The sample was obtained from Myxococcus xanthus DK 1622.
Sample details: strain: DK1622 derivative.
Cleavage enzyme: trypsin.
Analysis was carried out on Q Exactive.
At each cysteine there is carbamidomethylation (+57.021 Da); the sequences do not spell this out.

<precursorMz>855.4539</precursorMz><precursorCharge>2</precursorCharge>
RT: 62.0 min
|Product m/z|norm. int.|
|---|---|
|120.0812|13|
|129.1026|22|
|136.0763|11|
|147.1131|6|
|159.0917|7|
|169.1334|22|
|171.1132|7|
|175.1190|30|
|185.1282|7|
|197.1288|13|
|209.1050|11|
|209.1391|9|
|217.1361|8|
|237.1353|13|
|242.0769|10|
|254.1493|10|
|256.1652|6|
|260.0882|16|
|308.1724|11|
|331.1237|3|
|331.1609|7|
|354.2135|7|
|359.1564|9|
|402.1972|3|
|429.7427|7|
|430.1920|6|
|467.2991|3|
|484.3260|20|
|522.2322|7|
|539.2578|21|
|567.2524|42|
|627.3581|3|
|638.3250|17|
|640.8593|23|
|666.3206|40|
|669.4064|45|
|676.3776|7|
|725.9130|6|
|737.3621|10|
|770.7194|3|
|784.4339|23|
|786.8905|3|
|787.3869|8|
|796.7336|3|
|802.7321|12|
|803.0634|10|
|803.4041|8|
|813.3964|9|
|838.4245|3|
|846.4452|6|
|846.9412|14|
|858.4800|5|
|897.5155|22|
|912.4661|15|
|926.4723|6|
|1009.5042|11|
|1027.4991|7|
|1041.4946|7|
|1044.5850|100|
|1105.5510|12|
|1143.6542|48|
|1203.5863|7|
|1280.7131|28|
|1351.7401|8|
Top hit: GSDVAHVFIDGQPVLR, probability 99%
Elemental formula: C76H120N22O23; Calculated monoisotopic mass: 1708.8897 Da; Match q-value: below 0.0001; From protein: Amidohydrolase domain protein (MXAN_5705, Q1D0I0); Position in protein: 399-414; Protein's organism: Myxococcus xanthus; Observed mass: 1708.893 Da; Residues the ladder does not order: G1-D3, G11-Q12, P13-L15
Matched peaks:
y1	175.1190
y4	484.3260
y6	669.4064
y7	784.4339
y8	897.5155
y9	1044.5850
y10	1143.6542
y11	1280.7131
y11++	640.8593
y12	1351.7401
y12++	676.3776
y13++	725.9130
b3	260.0882
b4	359.1564
b5	430.1920
b6	567.2524
b7	666.3206
b8	813.3964
b9	926.4723
b10	1041.4946
y4-NH3	467.2991
b3-H2O	242.0769
a4	331.1609
a5	402.1972
a6	539.2578
a7	638.3250
precursor-H2O++	846.4452
precursor-NH3++	846.9412
int(PV-CO)	169.1334
int(VA)	171.1132
int(PV)	197.1288
int(AH)	209.1050
int(HV-CO)	209.1391
int(HV)	237.1353
int(VAH)	308.1724
immonium F	120.0812